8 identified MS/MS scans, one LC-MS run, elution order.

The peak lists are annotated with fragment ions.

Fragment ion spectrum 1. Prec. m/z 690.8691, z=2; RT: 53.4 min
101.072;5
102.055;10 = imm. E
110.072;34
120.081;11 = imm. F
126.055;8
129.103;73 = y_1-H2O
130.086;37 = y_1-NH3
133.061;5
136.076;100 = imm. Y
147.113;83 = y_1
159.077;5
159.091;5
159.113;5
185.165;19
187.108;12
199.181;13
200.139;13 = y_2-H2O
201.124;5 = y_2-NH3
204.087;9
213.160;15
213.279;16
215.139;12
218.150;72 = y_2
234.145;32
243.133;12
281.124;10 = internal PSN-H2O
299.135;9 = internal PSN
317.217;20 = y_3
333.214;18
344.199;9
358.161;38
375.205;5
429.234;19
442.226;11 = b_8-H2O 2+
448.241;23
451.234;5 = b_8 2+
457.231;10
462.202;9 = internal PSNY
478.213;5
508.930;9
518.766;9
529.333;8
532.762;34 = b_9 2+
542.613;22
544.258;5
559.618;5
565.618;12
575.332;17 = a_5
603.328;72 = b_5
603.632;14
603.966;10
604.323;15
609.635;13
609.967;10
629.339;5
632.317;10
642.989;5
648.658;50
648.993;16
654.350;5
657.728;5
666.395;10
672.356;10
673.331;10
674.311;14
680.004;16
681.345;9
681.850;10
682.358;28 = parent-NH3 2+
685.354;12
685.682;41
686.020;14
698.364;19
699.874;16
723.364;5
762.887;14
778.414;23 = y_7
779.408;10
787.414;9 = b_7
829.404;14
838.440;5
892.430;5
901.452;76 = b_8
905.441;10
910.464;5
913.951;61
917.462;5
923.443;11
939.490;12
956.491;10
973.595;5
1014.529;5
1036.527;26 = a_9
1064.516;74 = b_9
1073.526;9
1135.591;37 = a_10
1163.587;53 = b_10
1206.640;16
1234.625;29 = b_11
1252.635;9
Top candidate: REGFIPSNYVAK, probability 0.99
Monoisotopic mass: 1379.7197 Da; Backbone bonds with an ion: 6 of 11; From protein: Tyrosine-protein kinase Lyn (Lyn, P25911); Neutral mass: 1379.724 Da
Apparently also in the isolation window: VIMVTGDHPITAK (2+), giving 213.160 = b_2 | 344.199 = b_3 | 529.333 = y_5 | 666.395 = y_6 | 838.440 = y_8 | 939.490 = y_9

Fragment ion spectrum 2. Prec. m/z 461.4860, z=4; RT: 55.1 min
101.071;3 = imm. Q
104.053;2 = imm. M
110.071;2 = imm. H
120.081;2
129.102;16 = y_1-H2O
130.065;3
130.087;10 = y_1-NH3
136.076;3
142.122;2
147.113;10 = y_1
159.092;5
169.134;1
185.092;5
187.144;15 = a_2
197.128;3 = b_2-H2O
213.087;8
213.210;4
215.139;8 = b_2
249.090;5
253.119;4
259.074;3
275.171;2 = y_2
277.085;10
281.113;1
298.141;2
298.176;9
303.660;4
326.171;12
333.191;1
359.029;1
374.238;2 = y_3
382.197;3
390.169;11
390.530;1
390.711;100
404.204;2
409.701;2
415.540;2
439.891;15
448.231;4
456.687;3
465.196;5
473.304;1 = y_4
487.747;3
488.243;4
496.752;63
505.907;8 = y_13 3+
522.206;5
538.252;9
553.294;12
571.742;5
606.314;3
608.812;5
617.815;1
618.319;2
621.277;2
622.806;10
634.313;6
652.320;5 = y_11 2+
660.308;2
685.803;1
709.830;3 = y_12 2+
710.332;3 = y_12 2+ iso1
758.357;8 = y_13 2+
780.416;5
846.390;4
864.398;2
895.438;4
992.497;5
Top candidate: LTLPDTCRSDHMVVQK, probability 0.99
Monoisotopic mass: 1841.9128 Da; Backbone bonds with an ion: 8 of 15; From protein: AP-3 complex subunit beta-2 (Ap3b2, Q9JME5); Neutral mass: 1841.915 Da
Apparently also in the isolation window: M[Oxidation]ELPDYRQWK (3+), giving 277.085 = b_2 | 333.191 = y_2 | 390.169 = b_3 | 780.416 = y_5 | 895.438 = y_6 | 992.497 = y_7

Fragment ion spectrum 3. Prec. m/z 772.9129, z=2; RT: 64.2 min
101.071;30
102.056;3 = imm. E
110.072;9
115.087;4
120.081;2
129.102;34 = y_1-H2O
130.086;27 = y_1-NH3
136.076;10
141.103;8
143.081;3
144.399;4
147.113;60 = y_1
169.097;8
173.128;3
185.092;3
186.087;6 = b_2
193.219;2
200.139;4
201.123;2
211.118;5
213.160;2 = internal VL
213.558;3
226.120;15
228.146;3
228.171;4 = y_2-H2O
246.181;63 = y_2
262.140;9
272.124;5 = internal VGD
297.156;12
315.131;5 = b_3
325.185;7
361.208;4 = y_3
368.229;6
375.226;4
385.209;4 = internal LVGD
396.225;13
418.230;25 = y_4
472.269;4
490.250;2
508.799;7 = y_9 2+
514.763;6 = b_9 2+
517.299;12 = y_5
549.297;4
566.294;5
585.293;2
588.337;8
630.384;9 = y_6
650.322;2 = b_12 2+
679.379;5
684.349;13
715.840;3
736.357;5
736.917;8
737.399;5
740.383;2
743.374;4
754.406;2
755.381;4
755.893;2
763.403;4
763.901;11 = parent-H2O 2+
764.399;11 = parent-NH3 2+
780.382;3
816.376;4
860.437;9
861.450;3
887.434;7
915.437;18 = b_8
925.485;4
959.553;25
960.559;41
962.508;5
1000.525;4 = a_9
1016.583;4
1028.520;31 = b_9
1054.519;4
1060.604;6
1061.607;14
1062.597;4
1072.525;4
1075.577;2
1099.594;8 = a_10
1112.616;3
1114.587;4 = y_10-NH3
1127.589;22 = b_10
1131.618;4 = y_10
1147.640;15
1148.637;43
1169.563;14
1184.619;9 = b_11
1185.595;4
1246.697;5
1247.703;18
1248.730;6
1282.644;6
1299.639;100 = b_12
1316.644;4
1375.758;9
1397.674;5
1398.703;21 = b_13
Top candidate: ANEVDRMVLVGDVK, probability 0.99
Monoisotopic mass: 1543.8028 Da; Backbone bonds with an ion: 10 of 13; Neutral mass: 1543.811 Da

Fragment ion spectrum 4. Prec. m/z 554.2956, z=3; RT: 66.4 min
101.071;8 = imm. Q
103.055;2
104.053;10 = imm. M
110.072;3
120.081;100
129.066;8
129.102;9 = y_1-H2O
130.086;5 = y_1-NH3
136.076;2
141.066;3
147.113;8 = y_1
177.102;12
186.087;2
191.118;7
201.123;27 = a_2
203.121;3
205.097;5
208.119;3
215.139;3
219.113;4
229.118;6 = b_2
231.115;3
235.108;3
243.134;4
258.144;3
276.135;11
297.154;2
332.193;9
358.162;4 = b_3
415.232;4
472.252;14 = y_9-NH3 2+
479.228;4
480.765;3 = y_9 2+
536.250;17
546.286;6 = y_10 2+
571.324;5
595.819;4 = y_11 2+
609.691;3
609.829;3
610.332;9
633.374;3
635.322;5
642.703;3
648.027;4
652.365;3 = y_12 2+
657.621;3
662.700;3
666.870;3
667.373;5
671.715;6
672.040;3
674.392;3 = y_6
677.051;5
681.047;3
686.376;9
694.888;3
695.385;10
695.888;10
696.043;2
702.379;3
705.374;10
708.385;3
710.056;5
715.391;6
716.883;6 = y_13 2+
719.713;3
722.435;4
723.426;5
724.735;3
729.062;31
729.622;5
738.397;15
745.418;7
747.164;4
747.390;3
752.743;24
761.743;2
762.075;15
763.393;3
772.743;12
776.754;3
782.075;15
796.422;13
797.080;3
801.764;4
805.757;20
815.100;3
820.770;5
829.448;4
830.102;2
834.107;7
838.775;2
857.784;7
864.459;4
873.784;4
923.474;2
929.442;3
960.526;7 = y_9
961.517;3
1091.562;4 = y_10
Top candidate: DIELVMSQANVSRAK, probability 0.99
Monoisotopic mass: 1659.8614 Da; Backbone bonds with an ion: 7 of 14; From protein: Nascent polypeptide-associated complex subunit alpha (Naca, Q60817); Neutral mass: 1659.865 Da

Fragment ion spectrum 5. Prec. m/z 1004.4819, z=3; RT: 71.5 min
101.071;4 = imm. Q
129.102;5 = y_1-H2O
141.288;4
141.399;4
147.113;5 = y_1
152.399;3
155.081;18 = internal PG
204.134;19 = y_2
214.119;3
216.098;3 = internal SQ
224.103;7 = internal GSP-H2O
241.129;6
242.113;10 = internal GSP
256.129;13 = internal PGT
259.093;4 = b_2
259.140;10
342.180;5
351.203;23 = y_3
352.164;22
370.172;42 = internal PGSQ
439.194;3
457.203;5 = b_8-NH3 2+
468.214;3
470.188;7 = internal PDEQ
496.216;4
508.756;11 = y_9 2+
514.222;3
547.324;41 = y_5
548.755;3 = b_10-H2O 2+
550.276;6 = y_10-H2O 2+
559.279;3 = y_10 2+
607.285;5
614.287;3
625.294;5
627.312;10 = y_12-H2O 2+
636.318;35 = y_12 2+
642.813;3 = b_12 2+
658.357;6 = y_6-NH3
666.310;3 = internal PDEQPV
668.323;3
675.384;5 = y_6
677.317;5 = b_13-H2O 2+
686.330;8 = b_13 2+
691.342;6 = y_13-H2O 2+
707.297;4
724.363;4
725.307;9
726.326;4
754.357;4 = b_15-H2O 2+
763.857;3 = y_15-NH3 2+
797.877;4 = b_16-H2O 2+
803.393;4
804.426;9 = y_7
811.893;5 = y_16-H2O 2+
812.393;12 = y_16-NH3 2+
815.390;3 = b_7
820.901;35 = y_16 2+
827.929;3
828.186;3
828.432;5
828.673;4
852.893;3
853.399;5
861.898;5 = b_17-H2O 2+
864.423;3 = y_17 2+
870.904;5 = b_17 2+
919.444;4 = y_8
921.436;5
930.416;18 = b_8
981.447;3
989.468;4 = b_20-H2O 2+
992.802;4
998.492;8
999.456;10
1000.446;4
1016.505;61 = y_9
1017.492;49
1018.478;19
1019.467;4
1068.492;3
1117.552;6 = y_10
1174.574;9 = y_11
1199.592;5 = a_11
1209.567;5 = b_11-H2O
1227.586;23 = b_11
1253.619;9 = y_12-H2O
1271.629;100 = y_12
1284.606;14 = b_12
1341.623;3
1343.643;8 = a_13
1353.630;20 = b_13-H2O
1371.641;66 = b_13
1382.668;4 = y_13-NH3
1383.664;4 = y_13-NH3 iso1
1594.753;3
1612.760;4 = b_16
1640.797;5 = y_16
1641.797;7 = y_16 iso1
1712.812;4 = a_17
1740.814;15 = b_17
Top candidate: EESLAREDSPLGSPGSQPGTPDEQPVFGK, probability 0.99
Monoisotopic mass: 3010.4156 Da; Backbone bonds with an ion: 18 of 28; From protein: Ermin (Ermn, Q5EBJ4); Neutral mass: 3010.424 Da

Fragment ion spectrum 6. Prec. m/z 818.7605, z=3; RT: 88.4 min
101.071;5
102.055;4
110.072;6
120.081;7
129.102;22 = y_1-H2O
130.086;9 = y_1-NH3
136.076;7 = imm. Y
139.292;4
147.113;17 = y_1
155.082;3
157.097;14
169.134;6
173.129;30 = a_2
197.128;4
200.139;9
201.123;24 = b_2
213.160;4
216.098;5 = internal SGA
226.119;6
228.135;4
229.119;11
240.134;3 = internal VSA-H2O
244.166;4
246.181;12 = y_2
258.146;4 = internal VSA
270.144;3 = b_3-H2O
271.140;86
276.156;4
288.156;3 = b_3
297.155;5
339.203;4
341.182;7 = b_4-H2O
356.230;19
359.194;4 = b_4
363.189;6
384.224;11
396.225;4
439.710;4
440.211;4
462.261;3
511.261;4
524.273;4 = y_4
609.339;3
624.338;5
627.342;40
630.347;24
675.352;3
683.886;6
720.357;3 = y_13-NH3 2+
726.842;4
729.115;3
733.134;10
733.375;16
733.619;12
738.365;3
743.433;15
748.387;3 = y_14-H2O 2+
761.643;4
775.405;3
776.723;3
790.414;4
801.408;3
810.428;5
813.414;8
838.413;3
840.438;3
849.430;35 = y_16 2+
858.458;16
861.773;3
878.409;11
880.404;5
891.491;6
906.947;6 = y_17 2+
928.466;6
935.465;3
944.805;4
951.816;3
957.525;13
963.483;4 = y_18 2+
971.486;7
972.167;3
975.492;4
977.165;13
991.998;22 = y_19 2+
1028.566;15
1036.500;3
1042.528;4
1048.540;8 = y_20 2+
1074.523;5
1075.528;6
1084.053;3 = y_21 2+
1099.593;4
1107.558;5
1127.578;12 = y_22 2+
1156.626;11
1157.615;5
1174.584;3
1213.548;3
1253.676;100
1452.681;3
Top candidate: TVSALGLDPSGARLVTGGYDYDVK, probability 0.90
Monoisotopic mass: 2453.2438 Da; Backbone bonds with an ion: 10 of 23; From protein: WD repeat-containing protein 70 (Wdr70, Q3TWF6); Neutral mass: 2453.260 Da
Apparently also in the isolation window: GVNLPGAAVDLPAVSEK (2+), giving 157.097 = b_2 | 271.140 = b_3 | 276.156 = y_2 | 363.189 = y_3 | 384.224 = b_4 | 609.339 = b_7 | 630.347 = y_6 | 743.433 = y_7 | 858.458 = y_8 | 957.525 = y_9 | 1028.566 = y_10 | 1156.626 = y_12 | 1253.676 = y_13

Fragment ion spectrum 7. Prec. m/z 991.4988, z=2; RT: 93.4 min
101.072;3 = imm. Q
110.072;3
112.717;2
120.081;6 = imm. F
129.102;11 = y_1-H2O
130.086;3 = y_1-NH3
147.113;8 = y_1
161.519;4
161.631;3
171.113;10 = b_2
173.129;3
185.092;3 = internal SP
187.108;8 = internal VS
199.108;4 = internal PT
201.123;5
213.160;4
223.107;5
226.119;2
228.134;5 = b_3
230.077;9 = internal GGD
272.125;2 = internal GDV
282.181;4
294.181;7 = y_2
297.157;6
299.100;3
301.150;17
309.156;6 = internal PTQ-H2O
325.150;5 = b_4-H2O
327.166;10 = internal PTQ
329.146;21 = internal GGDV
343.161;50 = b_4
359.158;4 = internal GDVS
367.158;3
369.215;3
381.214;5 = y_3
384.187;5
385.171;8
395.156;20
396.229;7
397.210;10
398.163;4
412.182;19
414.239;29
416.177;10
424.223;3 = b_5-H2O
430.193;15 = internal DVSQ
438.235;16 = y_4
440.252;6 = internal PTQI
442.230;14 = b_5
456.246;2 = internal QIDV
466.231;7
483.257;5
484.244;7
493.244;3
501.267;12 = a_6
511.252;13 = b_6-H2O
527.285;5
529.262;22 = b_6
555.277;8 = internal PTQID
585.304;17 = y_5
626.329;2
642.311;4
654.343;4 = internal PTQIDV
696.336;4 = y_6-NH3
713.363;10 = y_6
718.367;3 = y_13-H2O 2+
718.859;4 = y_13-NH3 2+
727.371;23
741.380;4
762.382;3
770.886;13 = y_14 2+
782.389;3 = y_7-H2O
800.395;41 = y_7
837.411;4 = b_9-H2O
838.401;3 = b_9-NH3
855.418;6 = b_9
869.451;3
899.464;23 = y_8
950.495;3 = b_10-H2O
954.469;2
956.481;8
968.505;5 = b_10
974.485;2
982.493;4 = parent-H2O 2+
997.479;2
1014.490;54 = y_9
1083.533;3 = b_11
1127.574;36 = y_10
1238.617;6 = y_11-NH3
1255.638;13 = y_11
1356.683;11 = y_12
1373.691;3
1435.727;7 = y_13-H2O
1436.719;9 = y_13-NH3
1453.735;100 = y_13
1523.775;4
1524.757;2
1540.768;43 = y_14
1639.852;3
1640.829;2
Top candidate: LGGDVSPTQIDVSQFGSFK, probability 0.99
Monoisotopic mass: 1980.9793 Da; Backbone bonds with an ion: 17 of 18; From protein: Microtubule-associated protein 1B (Map1b, P14873); Neutral mass: 1980.983 Da

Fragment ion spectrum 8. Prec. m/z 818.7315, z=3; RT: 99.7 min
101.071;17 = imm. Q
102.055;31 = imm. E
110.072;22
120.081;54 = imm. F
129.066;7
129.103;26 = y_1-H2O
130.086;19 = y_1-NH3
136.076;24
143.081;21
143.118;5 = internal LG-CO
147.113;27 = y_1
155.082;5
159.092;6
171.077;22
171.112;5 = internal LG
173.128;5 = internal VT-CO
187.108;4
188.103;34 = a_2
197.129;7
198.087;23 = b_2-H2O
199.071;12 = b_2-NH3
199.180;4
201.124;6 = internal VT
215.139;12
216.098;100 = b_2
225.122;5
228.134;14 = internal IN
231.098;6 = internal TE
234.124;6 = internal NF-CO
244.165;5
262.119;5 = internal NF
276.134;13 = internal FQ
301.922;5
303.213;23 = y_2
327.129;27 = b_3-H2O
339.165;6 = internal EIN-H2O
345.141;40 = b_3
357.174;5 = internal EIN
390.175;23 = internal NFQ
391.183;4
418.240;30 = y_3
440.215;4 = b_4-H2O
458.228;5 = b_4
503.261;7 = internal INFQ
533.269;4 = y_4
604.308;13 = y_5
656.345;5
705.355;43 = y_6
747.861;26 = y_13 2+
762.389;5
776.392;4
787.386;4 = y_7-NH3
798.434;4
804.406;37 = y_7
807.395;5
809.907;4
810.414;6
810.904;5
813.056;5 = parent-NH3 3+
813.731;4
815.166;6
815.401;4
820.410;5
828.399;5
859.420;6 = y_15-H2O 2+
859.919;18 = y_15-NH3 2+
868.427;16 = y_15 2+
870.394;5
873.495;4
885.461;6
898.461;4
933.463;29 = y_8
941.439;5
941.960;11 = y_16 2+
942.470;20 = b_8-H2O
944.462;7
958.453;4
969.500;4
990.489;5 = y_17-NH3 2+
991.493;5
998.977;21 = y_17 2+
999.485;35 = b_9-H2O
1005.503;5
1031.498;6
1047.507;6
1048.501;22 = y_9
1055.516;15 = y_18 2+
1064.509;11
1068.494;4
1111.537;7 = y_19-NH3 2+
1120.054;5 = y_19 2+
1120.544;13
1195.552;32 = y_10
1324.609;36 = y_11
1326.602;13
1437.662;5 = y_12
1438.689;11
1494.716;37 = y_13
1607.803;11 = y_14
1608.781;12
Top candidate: NTEINFQLGIEFDEVTADDRK, probability 0.99
Monoisotopic mass: 2453.1710 Da; Backbone bonds with an ion: 19 of 20; From protein: Fatty acid-binding protein, heart (Fabp3, P11404); Neutral mass: 2453.173 Da

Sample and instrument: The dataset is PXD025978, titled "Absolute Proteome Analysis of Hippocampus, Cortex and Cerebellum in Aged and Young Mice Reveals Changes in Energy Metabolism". The sample was sourced from Mus musculus. Digestion of the proteins employed trypsin. MS2 spectra: HCD, acquired on Q Exactive HF.